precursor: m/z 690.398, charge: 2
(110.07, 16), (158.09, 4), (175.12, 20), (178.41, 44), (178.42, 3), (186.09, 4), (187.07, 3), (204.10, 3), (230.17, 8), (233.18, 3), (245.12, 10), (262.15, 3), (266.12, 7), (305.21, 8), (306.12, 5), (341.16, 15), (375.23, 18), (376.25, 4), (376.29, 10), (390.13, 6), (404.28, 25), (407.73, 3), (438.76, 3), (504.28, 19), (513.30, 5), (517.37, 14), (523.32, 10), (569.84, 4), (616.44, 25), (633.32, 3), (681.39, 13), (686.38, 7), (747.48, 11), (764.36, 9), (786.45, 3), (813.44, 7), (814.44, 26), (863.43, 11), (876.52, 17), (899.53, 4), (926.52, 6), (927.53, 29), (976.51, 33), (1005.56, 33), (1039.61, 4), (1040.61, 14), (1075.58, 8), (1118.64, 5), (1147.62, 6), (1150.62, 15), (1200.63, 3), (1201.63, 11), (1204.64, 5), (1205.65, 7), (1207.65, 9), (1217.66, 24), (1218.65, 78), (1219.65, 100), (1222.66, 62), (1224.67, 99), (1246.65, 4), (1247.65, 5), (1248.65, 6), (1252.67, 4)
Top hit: [TMTpro]-VLVMEEISR (high)
Modifications: a TMTpro tag on the N-terminus
Molecular formula: C54[13C]7H107N13[15N]2O18S
Calculated mass: 1378.7815 Da
Bonds covered: 8 of 8
Protein: Isovaleryl-CoA dehydrogenase, mitochondrial (IVD, P26440)
Protein positions: 112-120
Peptide ends: one end was not made by the enzyme
Order not fixed by the main ion series: none
Peak assignments: 158.09 = y1-17, 175.12 = y1, 245.12 = y2-17, 262.15 = y2, 305.21 = whole tag, 375.23 = y3, 376.29 = a1, 390.13 = int. MEE, 404.28 = b1, 504.28 = y4, 517.37 = b2, 616.44 = b3, 633.32 = y5, 681.39 = precursor-18(2+), 747.48 = b4, 764.36 = y6, 863.43 = y7, 876.52 = b5, 976.51 = y8, 1005.56 = b6, 1118.64 = b7

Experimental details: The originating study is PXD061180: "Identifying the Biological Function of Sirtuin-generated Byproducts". The sample analysed here came from Homo sapiens. Experimental condition: strain: HCT116; material: cell lysate; extract: soluble fraction after 48-58 °C heat gradient; multiplexed treatments: water control, O-acetyl-ADP-ribose, ADP-ribose, nicotinamide, NAD, AMP (1 mM each). The protease used was trypsin. Which instrument and fragmentation? Orbitrap Fusion Lumos and HCD.